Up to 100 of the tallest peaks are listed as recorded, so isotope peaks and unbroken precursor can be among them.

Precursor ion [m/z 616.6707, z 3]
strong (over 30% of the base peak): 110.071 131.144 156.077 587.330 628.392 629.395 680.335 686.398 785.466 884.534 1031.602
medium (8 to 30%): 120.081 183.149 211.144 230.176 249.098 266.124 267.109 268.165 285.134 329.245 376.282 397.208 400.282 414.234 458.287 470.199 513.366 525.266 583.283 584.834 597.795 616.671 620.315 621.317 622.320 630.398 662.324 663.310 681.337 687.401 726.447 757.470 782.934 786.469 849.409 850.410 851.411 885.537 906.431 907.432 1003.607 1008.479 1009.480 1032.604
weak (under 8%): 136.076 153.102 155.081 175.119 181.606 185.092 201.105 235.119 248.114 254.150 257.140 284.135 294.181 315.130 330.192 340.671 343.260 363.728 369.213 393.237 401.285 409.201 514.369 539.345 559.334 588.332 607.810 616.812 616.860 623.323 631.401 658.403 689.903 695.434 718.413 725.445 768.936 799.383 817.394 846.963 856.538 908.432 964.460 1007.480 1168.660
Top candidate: (+229.16)-IDEVVVFHPLGEQH (99%)
Molecular formula: C82[13C]4H131N20[15N]O24; Theoretical neutral mass: 1846.9780 Da; Matched intensity: 65%; Bond coverage: 13 of 13; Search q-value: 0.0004; Organism: Escherichia coli; Observed mass: 1846.990 Da; Termini: one end was not made by the enzyme
Fragment matches:
110.071,immonium H
120.081,immonium F
131.144,reporter ion
156.077,y1
183.149,internal PL-28
211.144,internal PL
235.119,internal HP
257.140,internal FH-28
266.124,y2-18
267.109,y2-17
268.165,internal PLG
284.135,y2
285.134,internal FH
315.130,internal GEQ
340.671,y6^2+
343.260,b1
397.208,internal PLGE
409.201,y7^2+
458.287,b2
470.199,y4
525.266,internal PLGEQ
559.334,a3
583.283,y5
584.834,b8^2+
587.330,b3
588.332,b3 isotope
616.671,precursor^3+
658.403,a4
662.324,y6-18
663.310,y6-17
680.335,y6
681.337,y6 isotope
686.398,b4
687.401,b4 isotope
689.903,b10^2+
718.413,b11^2+
757.470,a5
782.934,b12^2+
785.466,b5
786.469,b5 isotope
799.383,y7-18
817.394,y7
846.963,b13^2+
856.538,a6
884.534,b6
885.537,b6 isotope
964.460,y8
1003.607,a7
1031.602,b7
1032.604,b7 isotope
1168.660,b8

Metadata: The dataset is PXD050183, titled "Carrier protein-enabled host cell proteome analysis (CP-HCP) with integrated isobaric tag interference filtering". organism=Escherichia coli. Proteins were cut into peptides with trypsin. Recorded with HCD fragmentation (instrument: Orbitrap Fusion).